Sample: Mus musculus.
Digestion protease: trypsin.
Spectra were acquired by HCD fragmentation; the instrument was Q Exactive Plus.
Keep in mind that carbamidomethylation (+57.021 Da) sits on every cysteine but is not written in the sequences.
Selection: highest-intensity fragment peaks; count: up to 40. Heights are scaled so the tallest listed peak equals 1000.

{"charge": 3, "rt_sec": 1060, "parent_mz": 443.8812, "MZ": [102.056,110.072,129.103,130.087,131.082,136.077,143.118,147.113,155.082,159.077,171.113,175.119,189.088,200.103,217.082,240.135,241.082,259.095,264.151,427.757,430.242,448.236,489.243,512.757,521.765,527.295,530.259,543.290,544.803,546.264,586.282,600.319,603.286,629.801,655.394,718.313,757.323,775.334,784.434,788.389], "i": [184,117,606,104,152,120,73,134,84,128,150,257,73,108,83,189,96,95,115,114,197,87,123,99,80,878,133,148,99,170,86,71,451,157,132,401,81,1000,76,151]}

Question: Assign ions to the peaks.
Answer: y1 175.119 | y4 430.242 | y5 527.295 | y5^2 264.151 | y6 655.394 | y7 784.434 | y9^2 521.765 | y10^2 586.282 | y11^2 629.801 | b2 159.077 | y8-18^2 448.236 | y9-18^2 512.757 | a2 131.082 | E immonium 102.056

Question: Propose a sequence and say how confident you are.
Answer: ASEEEEKPPASR (almost certain, 99%)

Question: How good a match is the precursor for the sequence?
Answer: The mass error is +0.7 ppm, as the calculated m/z is 443.8809.

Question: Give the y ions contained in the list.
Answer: y1, y4, y5, y6, y7, y9, y10 and y11.